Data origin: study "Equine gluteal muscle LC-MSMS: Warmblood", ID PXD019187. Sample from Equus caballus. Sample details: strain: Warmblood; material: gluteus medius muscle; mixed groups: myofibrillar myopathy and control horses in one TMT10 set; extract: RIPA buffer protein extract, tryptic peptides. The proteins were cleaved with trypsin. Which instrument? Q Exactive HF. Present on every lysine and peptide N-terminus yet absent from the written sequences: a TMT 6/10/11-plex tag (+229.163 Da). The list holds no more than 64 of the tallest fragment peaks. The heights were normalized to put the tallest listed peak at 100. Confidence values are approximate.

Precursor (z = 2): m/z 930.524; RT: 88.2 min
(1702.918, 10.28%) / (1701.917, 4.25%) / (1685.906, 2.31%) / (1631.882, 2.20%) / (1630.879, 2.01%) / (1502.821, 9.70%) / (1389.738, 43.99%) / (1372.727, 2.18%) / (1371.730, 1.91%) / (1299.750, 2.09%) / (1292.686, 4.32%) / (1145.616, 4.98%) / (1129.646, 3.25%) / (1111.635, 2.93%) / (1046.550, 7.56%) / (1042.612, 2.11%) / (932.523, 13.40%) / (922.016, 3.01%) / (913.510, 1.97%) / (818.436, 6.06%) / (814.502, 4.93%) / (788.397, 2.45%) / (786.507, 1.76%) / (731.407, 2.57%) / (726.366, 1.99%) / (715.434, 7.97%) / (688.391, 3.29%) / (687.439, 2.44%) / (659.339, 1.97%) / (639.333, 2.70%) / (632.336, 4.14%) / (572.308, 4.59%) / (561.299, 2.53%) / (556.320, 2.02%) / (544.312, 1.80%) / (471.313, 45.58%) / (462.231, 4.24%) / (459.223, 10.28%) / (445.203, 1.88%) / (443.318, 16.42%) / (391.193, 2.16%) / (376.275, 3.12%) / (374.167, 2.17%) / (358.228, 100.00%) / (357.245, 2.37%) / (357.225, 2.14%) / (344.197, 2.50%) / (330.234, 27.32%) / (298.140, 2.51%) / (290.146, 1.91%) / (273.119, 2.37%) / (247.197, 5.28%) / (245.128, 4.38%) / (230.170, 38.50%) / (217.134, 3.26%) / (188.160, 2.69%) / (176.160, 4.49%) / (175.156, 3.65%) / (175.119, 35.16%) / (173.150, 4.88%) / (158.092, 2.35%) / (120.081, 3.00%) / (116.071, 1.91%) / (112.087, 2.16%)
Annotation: y1 = 175.119, y2 = 290.146, y3 = 391.193, y4 = 462.231, y5 = 561.299, y6 = 632.336, y7 = 731.407, y8 = 818.436, y10 = 1046.550, y11 = 1145.616, y12 = 1292.686, y13 = 1389.738, y14 = 1502.821, b1 = 358.228, b2 = 471.313, b4 = 715.434, b5 = 814.502, b7 = 1042.612, b8 = 1129.646, b10 = 1299.750, y1-NH3 = 158.092, y2-NH3 = 273.119, y3-NH3 = 374.167, y4-NH3 = 445.203, y9-H2O = 913.510, y13-H2O = 1371.730, b8-H2O = 1111.635, a1 = 330.234, a2 = 443.318, a4 = 687.439, a5 = 786.507, p-NH3++ = 922.016, internal-PF-CO = 217.134, internal-PF = 245.128, internal-PFV = 344.197, internal-PFVD = 459.223, internal-PFVDI = 572.308, internal-PFVDIS = 659.339, imm. R-NH3 = 112.087, imm. F = 120.081, whole tag = 230.170, y13-H2O iso1 = 1372.727
What it could be:
  QLPFVDISVAVATDR: confident, 99%
Mods: only the fixed ones
Molecular formula: C81[13C]4H139N20[15N]O25
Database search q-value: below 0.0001
Stretches of unproven order: D6-I7